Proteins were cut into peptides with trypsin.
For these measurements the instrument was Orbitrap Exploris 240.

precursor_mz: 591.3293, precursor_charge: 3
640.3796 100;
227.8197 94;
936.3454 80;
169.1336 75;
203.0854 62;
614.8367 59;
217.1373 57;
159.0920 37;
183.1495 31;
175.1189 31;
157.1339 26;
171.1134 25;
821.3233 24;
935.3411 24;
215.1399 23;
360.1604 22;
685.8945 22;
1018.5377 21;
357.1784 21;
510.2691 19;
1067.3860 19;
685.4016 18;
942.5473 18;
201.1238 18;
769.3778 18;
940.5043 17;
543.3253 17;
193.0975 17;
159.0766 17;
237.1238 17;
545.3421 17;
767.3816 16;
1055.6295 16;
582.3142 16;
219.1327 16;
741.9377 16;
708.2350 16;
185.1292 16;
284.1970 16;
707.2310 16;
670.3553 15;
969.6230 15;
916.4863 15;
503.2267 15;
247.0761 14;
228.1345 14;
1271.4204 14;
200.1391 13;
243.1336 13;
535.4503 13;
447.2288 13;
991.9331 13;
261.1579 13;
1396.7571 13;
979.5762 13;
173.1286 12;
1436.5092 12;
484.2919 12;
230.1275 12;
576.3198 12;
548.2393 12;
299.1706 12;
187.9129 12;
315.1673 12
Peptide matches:
* SAMISNILIERPTGAAK	90%
Chemical formula: C76H134N22O24S
Calculated monoisotopic mass: 1770.9662 Da
Error: -0.1 ppm
Cleavages seen: 6 of 16
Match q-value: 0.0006
Observed mass: 1770.966 Da
Residues the ladder does not order: S1-A2, S5-I7, I9-R11, P12-K17
Annotated peaks:
  942.5473 y9
  1055.6295 y10
  685.4016 y13(2+)
  741.9377 y14(2+)
  159.0766 b2
  614.8367 b11(2+)
  200.1391 y2-H2O
  201.1238 y2-NH3